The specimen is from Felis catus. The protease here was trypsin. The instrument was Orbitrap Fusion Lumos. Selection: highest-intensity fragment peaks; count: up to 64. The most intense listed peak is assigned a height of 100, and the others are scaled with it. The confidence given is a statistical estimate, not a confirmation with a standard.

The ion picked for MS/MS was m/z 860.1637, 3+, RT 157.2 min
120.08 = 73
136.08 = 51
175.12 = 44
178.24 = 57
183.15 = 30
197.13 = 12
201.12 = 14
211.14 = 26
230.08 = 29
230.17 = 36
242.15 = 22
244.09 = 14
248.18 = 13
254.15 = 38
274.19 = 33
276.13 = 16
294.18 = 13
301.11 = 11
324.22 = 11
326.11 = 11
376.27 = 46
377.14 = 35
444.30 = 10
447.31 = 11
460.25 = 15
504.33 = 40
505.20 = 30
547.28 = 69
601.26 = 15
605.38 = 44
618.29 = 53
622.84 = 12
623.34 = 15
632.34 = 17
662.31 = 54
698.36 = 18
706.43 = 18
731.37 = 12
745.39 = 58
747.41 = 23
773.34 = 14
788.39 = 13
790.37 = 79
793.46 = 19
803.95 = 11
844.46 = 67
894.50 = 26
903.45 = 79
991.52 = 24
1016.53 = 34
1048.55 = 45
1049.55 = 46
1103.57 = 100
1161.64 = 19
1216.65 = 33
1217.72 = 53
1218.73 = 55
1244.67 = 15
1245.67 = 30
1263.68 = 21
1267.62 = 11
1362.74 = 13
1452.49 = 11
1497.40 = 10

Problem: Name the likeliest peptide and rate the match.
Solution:
1) [TMT6plex]-LTGEDVFGITVPLITSTTGAK[TMT6plex] (0.99)

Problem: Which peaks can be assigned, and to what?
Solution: imm(F) 120.08, cleaved tag 230.17, internal-PLI 324.22, y1 376.27, b2 444.30, y2 447.31, y3 504.33, y4 605.38, y5 706.43, b5 745.39, y6 793.46, b6 844.46, y7 894.50, b7 991.52, b8 1048.55, b8 M+1 1049.55, b9 1161.64, y10 1217.72, y10 M+1 1218.73, b10-H2O 1244.67

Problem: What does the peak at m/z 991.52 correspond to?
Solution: It is b7 at m/z 991.52: the first 7 residues (LTGEDVF), charge 1+.

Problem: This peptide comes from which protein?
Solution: Tyrosine--tRNA ligase (YARS2, A0ABI7Y5A3), residues 261 to 281.

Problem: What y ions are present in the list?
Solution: y1, y2, y3, y4, y5, y6, y7 and y10.